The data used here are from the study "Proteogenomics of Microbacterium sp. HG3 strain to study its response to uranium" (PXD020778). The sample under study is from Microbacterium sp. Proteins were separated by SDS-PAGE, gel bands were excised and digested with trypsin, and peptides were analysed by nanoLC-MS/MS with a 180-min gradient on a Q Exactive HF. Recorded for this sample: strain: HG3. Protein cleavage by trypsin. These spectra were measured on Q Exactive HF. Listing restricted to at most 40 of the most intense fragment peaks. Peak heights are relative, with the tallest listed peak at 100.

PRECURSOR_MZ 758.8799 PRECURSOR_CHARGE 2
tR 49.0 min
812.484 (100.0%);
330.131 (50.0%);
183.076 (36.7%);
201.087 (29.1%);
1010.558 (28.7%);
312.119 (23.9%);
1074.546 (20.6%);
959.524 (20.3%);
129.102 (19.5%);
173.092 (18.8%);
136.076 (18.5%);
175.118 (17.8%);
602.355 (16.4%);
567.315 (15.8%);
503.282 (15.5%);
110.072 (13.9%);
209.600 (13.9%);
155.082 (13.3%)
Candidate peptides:
* EAEIDM[+15.9949]PIVEQVK (confident, 99%)
PTMs: oxidation on M6
Precursor mass error: -2.5 ppm
Backbone bonds with an ion: 7 of 12
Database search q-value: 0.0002
Order not shown by the fragments: E1-A2, P7-I8, E10-K13
Assigned peaks:
- 503.282: y4
- 602.355: y5 +V
- 812.484: y7 +PI
- 959.524: y8 +M[+15.9949]
- 1074.546: y9 +D
- 201.087: b2 +EA
- 330.131: b3 +E
- 129.102: y1-H2O
- 1010.558: y9-CH4SO
- 183.076: b2-H2O
- 312.119: b3-H2O
- 173.092: a2
- 567.315: int PIVEQ